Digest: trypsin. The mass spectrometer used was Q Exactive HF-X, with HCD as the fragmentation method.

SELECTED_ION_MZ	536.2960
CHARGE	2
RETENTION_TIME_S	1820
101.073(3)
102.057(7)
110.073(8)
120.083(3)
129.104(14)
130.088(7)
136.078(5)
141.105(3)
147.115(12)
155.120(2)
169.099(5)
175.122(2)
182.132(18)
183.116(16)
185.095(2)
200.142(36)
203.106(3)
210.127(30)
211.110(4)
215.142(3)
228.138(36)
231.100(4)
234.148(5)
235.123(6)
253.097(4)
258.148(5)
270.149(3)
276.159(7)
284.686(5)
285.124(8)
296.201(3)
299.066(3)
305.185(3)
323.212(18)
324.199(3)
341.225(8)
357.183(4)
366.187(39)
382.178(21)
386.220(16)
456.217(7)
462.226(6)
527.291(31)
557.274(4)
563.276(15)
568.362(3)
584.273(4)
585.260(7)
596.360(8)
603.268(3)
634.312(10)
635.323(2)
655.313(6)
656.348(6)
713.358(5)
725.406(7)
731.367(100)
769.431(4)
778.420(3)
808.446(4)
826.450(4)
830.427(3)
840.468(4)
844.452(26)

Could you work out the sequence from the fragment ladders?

Neutral mass 1070.577 Da (precursor m/z 536.2960, 2+).

y ions: C-terminus first, starting mass water plus a proton (19.018):
y1 147.115: +128.097 = K
y2 276.159: +129.044 = E
y ion 462.226: +186.067 = a gap that fits W, or A + D, or E + G (order open)
y ion 563.276: +101.050 = T
y ion 634.312: +71.036 = A
y ion 731.367: +97.055 = P
y ion 844.452: +113.085 = L/I
From the last y ion up to MH+: 227.13 = a gap that fits A + R, or L/I + N, or Q + V (order open)

b-ion ladder, read starting at the N-terminus, from a single proton (1.007):
b2 228.138: +227.131 = a gap that fits A + R, or L/I + N, or Q + V (order open)
b3 341.225: +113.087 = L/I

These steps get as far as [227.131 Da]LPAT[186.067 Da]EK, leaving the gaps open. Leu and Ile weigh the same, so both are written L.

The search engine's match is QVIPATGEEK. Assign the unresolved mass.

QV weighs 227.127, for the gap of 227.131.
GE weighs 186.064, for the gap of 186.067.
Peptide mass: 1070.561 Da (calculated).

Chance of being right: 0.99
Assigned peaks: 101.073 a1; 102.057 E immonium; 129.104 y1-H2O; 130.088 y1-NH3; 141.105 int PA-CO; 147.115 y1; 169.099 int PA; 200.142 a2; 210.127 b2-H2O; 211.110 b2-NH3; 228.138 b2; 258.148 y2-H2O; 270.149 int PAT; 276.159 y2; 323.212 b3-H2O; 324.199 b3-NH3; 341.225 b3; 357.183 y7-H2O^2+; 366.187 y7^2+; 456.217 int PATGE; 462.226 y4; 527.291 parent-H2O^2+; 563.276 y5; 585.260 int PATGEE; 634.312 y6; 713.358 y7-H2O; 731.367 y7; 778.420 b8-H2O; 826.450 y8-H2O; 844.452 y8
Looks chimeric with: TRQPLETEATTPHE/3 at m/z 537.27, with 285.124 y2; 382.178 y3; 386.220 b3; 584.273 y5; 596.360 b5; 655.313 y6; 725.406 b6